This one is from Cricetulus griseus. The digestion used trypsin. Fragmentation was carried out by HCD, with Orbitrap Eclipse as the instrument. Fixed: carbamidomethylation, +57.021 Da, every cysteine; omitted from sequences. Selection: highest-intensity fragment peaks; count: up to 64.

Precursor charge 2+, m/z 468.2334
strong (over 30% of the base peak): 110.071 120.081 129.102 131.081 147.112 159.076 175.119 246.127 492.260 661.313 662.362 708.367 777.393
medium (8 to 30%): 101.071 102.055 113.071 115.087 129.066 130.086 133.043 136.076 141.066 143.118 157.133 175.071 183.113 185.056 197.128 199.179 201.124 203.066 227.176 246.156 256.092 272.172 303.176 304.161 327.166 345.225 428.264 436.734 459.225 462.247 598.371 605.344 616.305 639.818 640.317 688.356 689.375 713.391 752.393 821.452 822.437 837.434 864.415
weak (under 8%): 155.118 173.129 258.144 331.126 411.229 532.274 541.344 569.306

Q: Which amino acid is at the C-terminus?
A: The residue is arginine (R).

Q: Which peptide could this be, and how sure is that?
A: {"ASDGIM(+15.99)VAR": 0.99}

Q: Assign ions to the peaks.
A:
m/z 175.119: y(1)
m/z 246.156: y(2)
m/z 345.225: y(3)
m/z 492.260: y(4)
m/z 605.344: y(5)
m/z 303.176: y(5)++
m/z 662.362: y(6)
m/z 777.393: y(7)
m/z 159.076: b(2)
m/z 331.126: b(4)
m/z 428.264: y(4)-CH4SO
m/z 541.344: y(5)-CH4SO
m/z 598.371: y(6)-CH4SO
m/z 713.391: y(7)-CH4SO
m/z 141.066: b(2)-H2O
m/z 256.092: b(3)-H2O
m/z 131.081: a(2)
m/z 459.225: precursor-H2O++

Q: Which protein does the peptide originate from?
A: Pyruvate kinase (H671_4g13041, A0A098KXC0), residues 392 to 400 (shared; other genes: 5).

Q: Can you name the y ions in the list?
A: y1, y2, y3, y4, y5, y6 and y7.

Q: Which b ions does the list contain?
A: b2 and b4.

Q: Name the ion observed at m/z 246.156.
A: m/z 246.156 is labelled y(2), which refers to the last 2 residues (AR), charge 1+.